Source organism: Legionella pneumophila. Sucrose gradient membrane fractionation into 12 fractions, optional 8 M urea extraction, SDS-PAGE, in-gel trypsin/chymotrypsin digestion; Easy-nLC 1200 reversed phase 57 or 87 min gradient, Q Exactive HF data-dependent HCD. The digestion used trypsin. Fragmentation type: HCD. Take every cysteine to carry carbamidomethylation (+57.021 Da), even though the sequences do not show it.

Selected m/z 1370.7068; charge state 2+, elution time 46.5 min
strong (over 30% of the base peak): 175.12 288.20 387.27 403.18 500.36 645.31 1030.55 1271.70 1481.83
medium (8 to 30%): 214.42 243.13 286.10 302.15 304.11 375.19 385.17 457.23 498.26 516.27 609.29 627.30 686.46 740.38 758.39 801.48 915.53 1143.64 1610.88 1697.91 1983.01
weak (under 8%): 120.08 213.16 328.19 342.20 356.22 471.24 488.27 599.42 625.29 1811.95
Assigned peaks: y(1) at 175.12; y(2) at 288.20; y(3) at 387.27; y(4) at 500.36; y(5) at 599.42; y(6) at 686.46; y(7) at 801.48; y(8) at 915.53; y(9) at 1030.55; y(10) at 1143.64; y(11) at 1271.70; y(13) at 1481.83; y(14) at 1610.88; y(15) at 1697.91; y(16) at 1811.95; y(18) at 1983.01; b(3) at 304.11; b(4) at 403.18; b(5) at 516.27; b(6) at 645.31; b(7) at 758.39; b(3)-H2O at 286.10; b(4)-H2O at 385.17; b(5)-H2O at 498.26; b(6)-H2O at 627.30; b(7)-H2O at 740.38; a(4) at 375.19; a(5) at 488.27; int. VL at 213.16; int. LE at 243.13; int. DVL at 328.19; int. VLE at 342.20; int. LEL at 356.22; int. DVLE at 457.23
Peptide: STDVLELGNNSEPIQIDNDSVIVLR
P(correct): 99%
Mods: none
Precursor error: +2.3 ppm
Explained intensity: 92%
Cleavages seen: 20 of 24
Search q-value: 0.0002
Neutral mass: 2739.399 Da
Specificity: one end was not made by the enzyme
Residues the ladder does not order: S1-D3, G8-N9, P13-I14